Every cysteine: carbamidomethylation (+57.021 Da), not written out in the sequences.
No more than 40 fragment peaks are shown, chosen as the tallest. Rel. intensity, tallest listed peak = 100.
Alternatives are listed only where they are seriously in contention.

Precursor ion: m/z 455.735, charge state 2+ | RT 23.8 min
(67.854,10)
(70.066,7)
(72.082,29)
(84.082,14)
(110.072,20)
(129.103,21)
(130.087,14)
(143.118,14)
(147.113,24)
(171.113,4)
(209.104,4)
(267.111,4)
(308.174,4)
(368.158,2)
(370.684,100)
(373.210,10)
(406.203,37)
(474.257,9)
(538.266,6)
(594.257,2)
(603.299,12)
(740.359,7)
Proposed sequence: VAHETPEK
ID confidence: very high, 99%
Modified residues: none
Theoretical neutral mass: 909.4556 Da
Bonds covered: 6 of 7
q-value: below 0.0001
Measured neutral mass: 909.455 Da
Stretches of unproven order: P6-E7
Peak identities: immonium P at 70.066, immonium V at 72.082, immonium K-NH3 at 84.082, immonium H at 110.072, y1-H2O+ at 129.103, y1-NH3+ at 130.087, a2+ at 143.118, y1+ at 147.113, b2+ at 171.113, int AH at 209.104, int HE at 267.111, b3+ at 308.174, int HET at 368.158, y6++ at 370.684, y3+ at 373.210, y7++ at 406.203, y4+ at 474.257, b5+ at 538.266, y5+ at 603.299, y6+ at 740.359

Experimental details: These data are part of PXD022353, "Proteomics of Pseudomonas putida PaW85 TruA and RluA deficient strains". Taxonomy: Pseudomonas putida KT2440. Experimental condition: strain: PaW85 (KT2440 isogenic); material: whole cells; genotype: rluA deletion; medium: M9 glucose + casamino acids; time: mid-log phase. Cleavage enzyme: trypsin. Analysis was carried out on LTQ Orbitrap XL.